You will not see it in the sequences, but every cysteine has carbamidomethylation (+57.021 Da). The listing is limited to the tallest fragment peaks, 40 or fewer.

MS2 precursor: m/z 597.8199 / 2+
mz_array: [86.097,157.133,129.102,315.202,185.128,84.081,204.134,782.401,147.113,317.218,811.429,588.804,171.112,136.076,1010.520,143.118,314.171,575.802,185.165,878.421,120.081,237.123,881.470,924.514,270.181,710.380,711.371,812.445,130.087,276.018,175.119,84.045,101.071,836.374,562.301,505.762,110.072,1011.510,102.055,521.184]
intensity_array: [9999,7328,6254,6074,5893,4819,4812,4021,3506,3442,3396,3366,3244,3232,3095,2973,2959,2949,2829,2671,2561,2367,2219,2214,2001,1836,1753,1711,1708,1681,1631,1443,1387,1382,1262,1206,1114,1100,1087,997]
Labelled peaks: y(1) +K (147.113), y(2) +G (204.134), y(3) +L (317.218), y(7) (711.371), y(8) +A (782.401), y(9) +V (881.470), y(10) +E (1010.520), y(10)^2 (505.762), y(11)^2 +L (562.301), b(2) +AL (185.128), b(3) +E (314.171), b(9) (878.421), y(1)-H2O (129.102), y(1)-NH3 (130.087), a(2) (157.133), VA-CO internal (143.118), VA internal (171.112), E-H2O immonium (84.045), K-NH3 immonium (84.081), L/I immonium (86.097), E immonium (102.055)
Potential peptides:
#1 ALEVATGVDLGK plus a sodium ion in place of a proton (+21.982 Da), site not determined [90%]
Species: Bacillus atrophaeus

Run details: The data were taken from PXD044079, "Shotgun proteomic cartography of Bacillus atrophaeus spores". Source organism: Bacillus atrophaeus ATCC 9372. The sample: strain: ATCC 9372; material: spores; extract: SDS-PAGE single band, trypsin digest. The enzyme used for digestion was trypsin. What were the spectra measured on? Q Exactive HF.